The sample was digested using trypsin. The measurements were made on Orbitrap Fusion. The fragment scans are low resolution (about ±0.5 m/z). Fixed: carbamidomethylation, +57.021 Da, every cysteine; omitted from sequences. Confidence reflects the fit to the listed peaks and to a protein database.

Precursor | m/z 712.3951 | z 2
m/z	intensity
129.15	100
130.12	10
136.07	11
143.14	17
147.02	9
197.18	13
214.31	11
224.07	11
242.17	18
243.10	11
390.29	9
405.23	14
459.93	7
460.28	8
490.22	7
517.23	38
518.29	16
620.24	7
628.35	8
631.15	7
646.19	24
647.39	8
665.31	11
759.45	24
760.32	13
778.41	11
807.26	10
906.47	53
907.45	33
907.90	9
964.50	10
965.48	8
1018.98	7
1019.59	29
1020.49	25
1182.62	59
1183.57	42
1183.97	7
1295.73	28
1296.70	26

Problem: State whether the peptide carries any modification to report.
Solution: Negative.

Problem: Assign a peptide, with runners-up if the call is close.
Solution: {"KLYLFIEGPSEK": "99%"}

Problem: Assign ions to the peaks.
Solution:
147.02,y1 +K
460.28,y4 +PSE
517.23,y5 +G
646.19,y6 +E
759.45,y7 +I
906.47,y8 +F
1019.59,y9 +L
1182.62,y10 +Y
1295.73,y11 +L
242.17,b2 +KL
405.23,b3 +Y
665.31,b5 +LF
778.41,b6 +I
964.50,b8 +EG
129.15,y1-H2O
628.35,y6-H2O
224.07,b2-H2O
214.31,a2
490.22,a4
136.07,imm(Y)
760.32,y7+i
965.48,b8+i
1183.57,y10+i
1296.70,y11+i